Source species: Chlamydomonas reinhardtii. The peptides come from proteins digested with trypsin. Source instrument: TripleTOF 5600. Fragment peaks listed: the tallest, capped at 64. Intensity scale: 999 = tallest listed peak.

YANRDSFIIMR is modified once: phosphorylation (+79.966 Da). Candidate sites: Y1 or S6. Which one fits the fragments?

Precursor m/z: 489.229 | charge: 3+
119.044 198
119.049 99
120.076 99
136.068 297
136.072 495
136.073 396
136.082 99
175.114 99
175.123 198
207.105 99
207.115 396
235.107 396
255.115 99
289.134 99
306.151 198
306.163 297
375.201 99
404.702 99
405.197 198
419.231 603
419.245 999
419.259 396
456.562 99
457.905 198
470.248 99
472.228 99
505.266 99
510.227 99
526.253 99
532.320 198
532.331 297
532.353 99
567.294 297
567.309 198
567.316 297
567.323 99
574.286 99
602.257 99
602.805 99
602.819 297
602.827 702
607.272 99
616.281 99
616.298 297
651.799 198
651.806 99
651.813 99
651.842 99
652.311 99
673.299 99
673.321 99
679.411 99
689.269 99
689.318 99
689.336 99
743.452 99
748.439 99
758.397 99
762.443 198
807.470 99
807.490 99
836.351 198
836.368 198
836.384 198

Assigned site S6: YANRDS[Phospho]FIIMR. S6, not Y1, is consistent with b2 at 235.107, y9++ at 616.281 and y10++ at 651.806.

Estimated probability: 0.99
Fragment ions: y2 306.163, y3 419.245, y4 532.331, y9++ 616.281, y10++ 651.806, b2 235.107, y2-NH3 289.134, y9-H3PO4++ 567.294, y9-H2O++ 607.272, y10-H3PO4++ 602.819, b5-H2O 602.257, b7-H3PO4 836.368, a2 207.115, precursor-H3PO4+++ 456.562, imm(Y) 136.073, y10++ isotope 652.311